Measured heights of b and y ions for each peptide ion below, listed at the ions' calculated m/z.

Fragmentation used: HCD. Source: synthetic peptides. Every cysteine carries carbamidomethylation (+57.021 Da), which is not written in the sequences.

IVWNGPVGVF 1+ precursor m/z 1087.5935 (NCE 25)
m/z = 166.086, relInt = 3, label = y1
m/z = 213.160, relInt = 3, label = b2
m/z = 399.239, relInt = 4, label = b3
m/z = 513.282, relInt = 13, label = b4
m/z = 518.297, relInt = 81, label = y5
m/z = 570.303, relInt = 28, label = b5
m/z = 575.319, relInt = 100, label = y6
m/z = 667.356, relInt = 5, label = b6
m/z = 689.362, relInt = 50, label = y7
m/z = 766.425, relInt = 39, label = b7
m/z = 823.446, relInt = 36, label = b8
m/z = 875.441, relInt = 66, label = y8
m/z = 922.515, relInt = 87, label = b9

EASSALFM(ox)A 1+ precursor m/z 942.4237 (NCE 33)
m/z = 201.087, relInt = 17, label = b2
m/z = 237.090, relInt = 99, label = y2
m/z = 288.119, relInt = 12, label = b3
m/z = 384.159, relInt = 100, label = y3
m/z = 446.188, relInt = 58, label = b5
m/z = 497.243, relInt = 17, label = y4
m/z = 559.272, relInt = 32, label = b6
m/z = 568.280, relInt = 5, label = y5
m/z = 706.341, relInt = 10, label = b7

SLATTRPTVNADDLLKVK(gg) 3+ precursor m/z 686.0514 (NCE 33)
m/z = 201.123, relInt = 82, label = b2
m/z = 261.156, relInt = 43, label = y1
m/z = 272.160, relInt = 12, label = b3
m/z = 360.224, relInt = 44, label = y2
m/z = 488.319, relInt = 48, label = y3
m/z = 601.403, relInt = 40, label = y4
m/z = 630.357, relInt = 11, label = b6
m/z = 714.487, relInt = 20, label = y5
m/z = 727.410, relInt = 11, label = b7
m/z = 828.457, relInt = 9, label = b8
m/z = 829.514, relInt = 21, label = y6
m/z = 842.473, relInt = 20, label = y14++
m/z = 892.997, relInt = 33, label = y15++
m/z = 927.526, relInt = 18, label = b9
m/z = 928.515, relInt = 100, label = y16++
m/z = 944.541, relInt = 16, label = y7
m/z = 1015.578, relInt = 7, label = y8
m/z = 1041.569, relInt = 14, label = b10
m/z = 1129.621, relInt = 7, label = y9
m/z = 1342.660, relInt = 18, label = b13

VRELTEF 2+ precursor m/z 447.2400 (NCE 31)
m/z = 166.086, relInt = 100, label = y1
m/z = 256.177, relInt = 6, label = b2
m/z = 385.219, relInt = 11, label = b3
m/z = 498.303, relInt = 17, label = b4
m/z = 599.351, relInt = 28, label = b5
m/z = 728.394, relInt = 51, label = b6

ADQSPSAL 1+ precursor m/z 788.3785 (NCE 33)
m/z = 132.102, relInt = 2, label = y1
m/z = 203.139, relInt = 6, label = y2
m/z = 290.171, relInt = 9, label = y3
m/z = 315.130, relInt = 4, label = b3
m/z = 387.224, relInt = 100, label = y4
m/z = 402.162, relInt = 15, label = b4
m/z = 499.215, relInt = 3, label = b5
m/z = 586.247, relInt = 2, label = b6
m/z = 657.284, relInt = 4, label = b7

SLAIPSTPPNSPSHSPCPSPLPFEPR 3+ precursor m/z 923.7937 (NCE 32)
m/z = 175.119, relInt = 2, label = y1
m/z = 201.123, relInt = 52, label = b2
m/z = 272.160, relInt = 100, label = b3
m/z = 385.245, relInt = 7, label = b4
m/z = 520.282, relInt = 1, label = y9++
m/z = 645.336, relInt = 13, label = y5
m/z = 648.824, relInt = 2, label = y11++
m/z = 852.912, relInt = 2, label = y15++
m/z = 855.472, relInt = 7, label = y7
m/z = 896.428, relInt = 1, label = y16++
m/z = 942.504, relInt = 1, label = y8
m/z = 953.449, relInt = 1, label = y17++
m/z = 1001.976, relInt = 7, label = y18++
m/z = 1039.557, relInt = 10, label = y9
m/z = 1050.502, relInt = 53, label = y19++
m/z = 1101.026, relInt = 4, label = y20++
m/z = 1144.542, relInt = 2, label = y21++
m/z = 1193.068, relInt = 43, label = y22++
m/z = 1199.588, relInt = 1, label = y10
m/z = 1296.641, relInt = 12, label = y11
m/z = 1383.673, relInt = 6, label = y12
m/z = 1520.731, relInt = 2, label = y13
m/z = 1704.816, relInt = 5, label = y15

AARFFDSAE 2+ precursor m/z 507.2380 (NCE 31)
m/z = 143.081, relInt = 4, label = b2
m/z = 148.060, relInt = 100, label = y1
m/z = 219.098, relInt = 28, label = y2
m/z = 299.183, relInt = 6, label = b3
m/z = 306.130, relInt = 3, label = y3
m/z = 354.677, relInt = 3, label = b6++
m/z = 398.193, relInt = 8, label = b7++
m/z = 433.711, relInt = 3, label = b8++
m/z = 446.251, relInt = 4, label = b4
m/z = 593.319, relInt = 9, label = b5
m/z = 708.346, relInt = 46, label = b6
m/z = 795.378, relInt = 61, label = b7
m/z = 866.416, relInt = 59, label = b8
m/z = 871.394, relInt = 3, label = y7

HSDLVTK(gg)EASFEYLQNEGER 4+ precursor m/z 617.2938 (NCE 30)
m/z = 175.119, relInt = 16, label = y1
m/z = 225.098, relInt = 9, label = b2
m/z = 304.162, relInt = 3, label = y2
m/z = 340.125, relInt = 7, label = b3
m/z = 361.183, relInt = 34, label = y3
m/z = 366.667, relInt = 6, label = y6++
m/z = 423.209, relInt = 5, label = y7++
m/z = 448.235, relInt = 3, label = b7++
m/z = 453.209, relInt = 26, label = b4
m/z = 490.226, relInt = 26, label = y4
m/z = 504.741, relInt = 2, label = y8++
m/z = 548.275, relInt = 4, label = b9++
m/z = 552.278, relInt = 52, label = b5
m/z = 591.791, relInt = 4, label = b10++
m/z = 604.269, relInt = 100, label = y5
m/z = 653.325, relInt = 21, label = b6
m/z = 665.325, relInt = 6, label = b11++
m/z = 721.831, relInt = 7, label = y12++
m/z = 729.847, relInt = 35, label = b12++
m/z = 732.327, relInt = 91, label = y6
m/z = 811.378, relInt = 30, label = b13++
m/z = 845.411, relInt = 23, label = y7
m/z = 867.920, relInt = 4, label = b14++
m/z = 895.463, relInt = 4, label = b7
m/z = 907.421, relInt = 9, label = y14++
m/z = 1008.474, relInt = 8, label = y8
m/z = 1024.506, relInt = 6, label = b8
m/z = 1095.543, relInt = 7, label = b9
m/z = 1182.575, relInt = 3, label = b10

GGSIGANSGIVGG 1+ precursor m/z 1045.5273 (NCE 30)
m/z = 202.082, relInt = 39, label = b3
m/z = 232.129, relInt = 12, label = y3
m/z = 315.166, relInt = 17, label = b4
m/z = 372.188, relInt = 100, label = b5
m/z = 443.225, relInt = 51, label = b6
m/z = 489.267, relInt = 17, label = y6
m/z = 557.268, relInt = 47, label = b7
m/z = 644.300, relInt = 17, label = b8
m/z = 701.321, relInt = 22, label = b9
m/z = 814.405, relInt = 26, label = b10
m/z = 913.474, relInt = 23, label = b11

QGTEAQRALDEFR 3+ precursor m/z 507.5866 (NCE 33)
m/z = 175.119, relInt = 15, label = y1
m/z = 186.087, relInt = 3, label = b2
m/z = 322.187, relInt = 48, label = y2
m/z = 451.230, relInt = 32, label = y3
m/z = 453.743, relInt = 15, label = y7++
m/z = 517.773, relInt = 40, label = y8++
m/z = 535.765, relInt = 7, label = b10++
m/z = 553.291, relInt = 100, label = y9++
m/z = 566.257, relInt = 31, label = y4
m/z = 600.286, relInt = 3, label = b11++
m/z = 617.812, relInt = 40, label = y10++
m/z = 668.336, relInt = 34, label = y11++
m/z = 679.341, relInt = 15, label = y5
m/z = 696.847, relInt = 38, label = y12++
m/z = 750.378, relInt = 14, label = y6

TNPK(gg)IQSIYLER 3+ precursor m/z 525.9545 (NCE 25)
m/z = 175.119, relInt = 4, label = y1
m/z = 216.098, relInt = 26, label = b2
m/z = 290.658, relInt = 4, label = y4++
m/z = 304.162, relInt = 2, label = y2
m/z = 334.690, relInt = 1, label = b5++
m/z = 390.716, relInt = 1, label = y6++
m/z = 398.719, relInt = 1, label = b6++
m/z = 417.246, relInt = 11, label = y3
m/z = 442.235, relInt = 2, label = b7++
m/z = 454.745, relInt = 1, label = y7++
m/z = 555.289, relInt = 3, label = b4
m/z = 580.309, relInt = 39, label = y4
m/z = 632.356, relInt = 3, label = y9++
m/z = 668.373, relInt = 8, label = b5
m/z = 680.883, relInt = 100, label = y10++
m/z = 693.393, relInt = 8, label = y5
m/z = 737.904, relInt = 2, label = y11++
m/z = 780.425, relInt = 21, label = y6
m/z = 796.431, relInt = 2, label = b6
m/z = 883.463, relInt = 3, label = b7
m/z = 908.484, relInt = 5, label = y7
m/z = 1021.568, relInt = 3, label = y8

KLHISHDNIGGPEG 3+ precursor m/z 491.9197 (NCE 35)
m/z = 205.082, relInt = 1, label = y2
m/z = 242.186, relInt = 3, label = b2
m/z = 302.135, relInt = 6, label = y3
m/z = 358.714, relInt = 1, label = b6++
m/z = 379.245, relInt = 4, label = b3
m/z = 416.227, relInt = 7, label = b7++
m/z = 473.249, relInt = 53, label = b8++
m/z = 492.329, relInt = 4, label = b4
m/z = 529.791, relInt = 9, label = b9++
m/z = 558.301, relInt = 20, label = b10++
m/z = 586.812, relInt = 100, label = b11++
m/z = 635.339, relInt = 2, label = b12++
m/z = 716.420, relInt = 1, label = b6
m/z = 831.447, relInt = 2, label = b7
m/z = 945.490, relInt = 3, label = b8
m/z = 1172.617, relInt = 1, label = b11

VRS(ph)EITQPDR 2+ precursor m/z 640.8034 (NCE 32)
m/z = 175.119, relInt = 100, label = y1
m/z = 256.177, relInt = 29, label = b2
m/z = 387.199, relInt = 65, label = y3
m/z = 423.175, relInt = 15, label = b3
m/z = 515.257, relInt = 21, label = y4
m/z = 552.218, relInt = 5, label = b4
m/z = 591.269, relInt = 14, label = y9++
m/z = 616.305, relInt = 49, label = y5
m/z = 665.302, relInt = 20, label = b5
m/z = 729.389, relInt = 36, label = y6
m/z = 766.349, relInt = 4, label = b6
m/z = 858.432, relInt = 44, label = y7
m/z = 894.408, relInt = 29, label = b7
m/z = 1025.430, relInt = 15, label = y8
m/z = 1106.488, relInt = 30, label = b9

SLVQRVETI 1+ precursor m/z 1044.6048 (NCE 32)
m/z = 201.123, relInt = 49, label = b2
m/z = 300.192, relInt = 41, label = b3
m/z = 428.250, relInt = 18, label = b4
m/z = 584.352, relInt = 83, label = b5
m/z = 617.362, relInt = 21, label = y5
m/z = 683.420, relInt = 19, label = b6
m/z = 745.420, relInt = 15, label = y6
m/z = 812.462, relInt = 100, label = b7
m/z = 913.510, relInt = 28, label = b8